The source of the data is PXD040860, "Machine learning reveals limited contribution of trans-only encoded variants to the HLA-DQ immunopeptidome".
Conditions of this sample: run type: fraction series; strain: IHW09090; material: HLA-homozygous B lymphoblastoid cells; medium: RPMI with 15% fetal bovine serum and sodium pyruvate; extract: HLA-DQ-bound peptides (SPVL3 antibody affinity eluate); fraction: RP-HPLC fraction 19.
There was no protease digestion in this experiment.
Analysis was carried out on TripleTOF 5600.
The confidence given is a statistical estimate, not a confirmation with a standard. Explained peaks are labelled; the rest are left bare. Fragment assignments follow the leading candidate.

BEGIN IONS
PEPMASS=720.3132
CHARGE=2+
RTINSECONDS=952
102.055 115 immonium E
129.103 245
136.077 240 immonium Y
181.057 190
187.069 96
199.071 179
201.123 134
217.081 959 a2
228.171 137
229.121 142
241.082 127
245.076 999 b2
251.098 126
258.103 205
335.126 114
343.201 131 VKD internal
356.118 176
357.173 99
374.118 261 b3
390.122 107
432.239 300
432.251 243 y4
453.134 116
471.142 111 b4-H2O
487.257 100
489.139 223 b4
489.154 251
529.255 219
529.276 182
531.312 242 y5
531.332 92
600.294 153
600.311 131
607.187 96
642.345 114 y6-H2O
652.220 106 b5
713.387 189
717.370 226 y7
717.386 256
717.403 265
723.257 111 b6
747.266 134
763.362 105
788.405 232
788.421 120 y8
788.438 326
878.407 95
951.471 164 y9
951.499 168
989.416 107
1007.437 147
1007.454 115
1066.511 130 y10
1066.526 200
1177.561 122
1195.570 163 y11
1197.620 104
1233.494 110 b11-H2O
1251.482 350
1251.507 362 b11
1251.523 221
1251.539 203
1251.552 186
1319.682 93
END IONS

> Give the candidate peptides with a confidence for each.
DEEDYAGEVKDLG (prob. 0.99)

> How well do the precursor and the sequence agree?
Computed m/z 720.3123, giving +1.3 ppm error.

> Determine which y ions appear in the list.
y4, y5, y7, y8, y9, y10 and y11.

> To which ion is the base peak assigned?
The ion observed at m/z 245.076 is b2. It represents the first 2 residues (DE), charge 1+.